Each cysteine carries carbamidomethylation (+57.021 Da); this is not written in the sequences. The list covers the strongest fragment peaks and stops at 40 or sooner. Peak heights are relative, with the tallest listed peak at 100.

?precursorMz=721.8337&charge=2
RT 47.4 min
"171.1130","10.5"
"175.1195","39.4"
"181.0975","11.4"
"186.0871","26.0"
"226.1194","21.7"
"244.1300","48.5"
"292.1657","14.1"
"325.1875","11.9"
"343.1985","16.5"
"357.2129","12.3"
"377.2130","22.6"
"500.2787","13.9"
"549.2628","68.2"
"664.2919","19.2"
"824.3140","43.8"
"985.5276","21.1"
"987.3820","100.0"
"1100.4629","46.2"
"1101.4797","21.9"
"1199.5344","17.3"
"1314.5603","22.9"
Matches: {"KDVLYCDGDTTR": 0.99}
Modifications: only the fixed ones
Elemental formula: C59H95N17O23S
Theoretical neutral mass: 1441.6507 Da
Share of listed intensity explained: 78%
Backbone bonds with an ion: 9 of 11
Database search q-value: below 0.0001
From protein: Isoleucine--tRNA ligase (ileS, Q5LNR7)
Location: 779-790
Taxon: Ruegeria pomeroyi
Measured neutral mass: 1441.653 Da
Fragment annotation:
175.1195 → y1
377.2130 → y3
549.2628 → y5
664.2919 → y6
824.3140 → y7
987.3820 → y8
1100.4629 → y9
1199.5344 → y10
1314.5603 → y11
244.1300 → b2
343.1985 → b3
226.1194 → b2-H2O
325.1875 → b3-H2O

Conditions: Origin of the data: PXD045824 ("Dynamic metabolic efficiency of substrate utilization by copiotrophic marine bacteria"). Species listed for the study: Alteromonas macleodii and Ruegeria pomeroyi DSS-3. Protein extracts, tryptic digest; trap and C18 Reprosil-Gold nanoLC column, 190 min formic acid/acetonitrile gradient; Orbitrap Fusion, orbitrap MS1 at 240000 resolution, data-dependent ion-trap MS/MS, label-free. Sample details: strain: DSS-3; material: cells; medium: acetate. Cleaved with trypsin. Instrument = Orbitrap Fusion.